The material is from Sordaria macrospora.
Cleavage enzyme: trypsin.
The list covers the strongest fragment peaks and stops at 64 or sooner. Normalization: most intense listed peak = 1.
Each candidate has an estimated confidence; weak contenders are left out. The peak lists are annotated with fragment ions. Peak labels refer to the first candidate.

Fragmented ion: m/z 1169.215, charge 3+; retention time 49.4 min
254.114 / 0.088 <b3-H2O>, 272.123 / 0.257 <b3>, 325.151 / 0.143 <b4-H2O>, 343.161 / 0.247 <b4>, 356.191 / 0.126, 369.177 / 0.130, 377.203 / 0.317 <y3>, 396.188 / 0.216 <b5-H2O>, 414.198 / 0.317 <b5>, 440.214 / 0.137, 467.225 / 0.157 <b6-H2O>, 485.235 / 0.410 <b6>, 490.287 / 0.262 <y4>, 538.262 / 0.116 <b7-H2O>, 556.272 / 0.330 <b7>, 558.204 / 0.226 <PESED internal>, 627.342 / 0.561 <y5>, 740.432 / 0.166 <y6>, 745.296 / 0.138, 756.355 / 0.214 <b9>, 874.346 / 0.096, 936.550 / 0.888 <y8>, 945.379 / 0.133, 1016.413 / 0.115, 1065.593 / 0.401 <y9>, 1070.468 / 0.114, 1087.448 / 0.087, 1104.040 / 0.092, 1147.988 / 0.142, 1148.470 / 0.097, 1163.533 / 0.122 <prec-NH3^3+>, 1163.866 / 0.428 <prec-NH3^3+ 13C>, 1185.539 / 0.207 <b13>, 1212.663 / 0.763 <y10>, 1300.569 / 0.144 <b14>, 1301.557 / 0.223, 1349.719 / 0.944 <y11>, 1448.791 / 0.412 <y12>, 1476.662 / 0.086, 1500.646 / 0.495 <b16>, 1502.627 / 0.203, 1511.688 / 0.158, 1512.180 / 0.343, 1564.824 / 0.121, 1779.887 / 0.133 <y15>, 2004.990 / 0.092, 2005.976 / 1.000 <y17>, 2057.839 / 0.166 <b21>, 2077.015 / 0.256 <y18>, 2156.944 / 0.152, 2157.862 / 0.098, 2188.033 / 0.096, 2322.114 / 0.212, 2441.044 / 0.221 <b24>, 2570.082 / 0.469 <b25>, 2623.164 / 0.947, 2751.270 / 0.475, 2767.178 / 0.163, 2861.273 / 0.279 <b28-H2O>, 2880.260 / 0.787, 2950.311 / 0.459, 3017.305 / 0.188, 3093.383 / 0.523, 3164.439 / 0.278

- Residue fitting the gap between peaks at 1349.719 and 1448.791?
  The separation is 99.072, consistent with valine (V) at residue mass 99.068.

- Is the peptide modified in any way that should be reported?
  No, none to report.

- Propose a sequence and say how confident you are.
  EAAAAAAAEKGEDDEAPESEDVHFEPVIHLTEK (confidence 0.99)

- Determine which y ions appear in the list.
  y3, y4, y5, y6, y8, y9, y10, y11, y12, y15, y17 and y18.

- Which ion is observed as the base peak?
  The ion observed at m/z 2005.976 is y17. It represents the last 17 residues (PESEDVHFEPVIHLTEK), charge 1+.

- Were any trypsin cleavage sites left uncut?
  1: after K10.